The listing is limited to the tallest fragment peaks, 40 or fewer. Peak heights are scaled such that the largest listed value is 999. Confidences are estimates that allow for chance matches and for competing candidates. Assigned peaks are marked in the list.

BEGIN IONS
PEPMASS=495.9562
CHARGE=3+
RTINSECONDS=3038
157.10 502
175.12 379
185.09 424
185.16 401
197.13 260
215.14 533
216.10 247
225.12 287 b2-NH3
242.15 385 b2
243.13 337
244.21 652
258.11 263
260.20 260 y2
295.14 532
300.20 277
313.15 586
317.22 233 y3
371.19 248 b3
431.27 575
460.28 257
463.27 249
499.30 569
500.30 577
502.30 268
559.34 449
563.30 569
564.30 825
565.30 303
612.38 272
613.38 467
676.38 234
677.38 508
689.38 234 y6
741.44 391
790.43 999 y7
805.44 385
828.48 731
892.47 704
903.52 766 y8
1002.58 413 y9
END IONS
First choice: IQEIVITEKDGIK (99%)
Chemical formula: C66H116N16O22; Mass error: +1.2 ppm; Bonds covered: 8 of 12; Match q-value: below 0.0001; Residues the ladder does not order: I1-Q2, E8-D10, I12-K13

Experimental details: Organism of origin: Entamoeba histolytica HM-1:IMSS. Proteins were proteolysed with trypsin. The measurements were made on Orbitrap Fusion Lumos.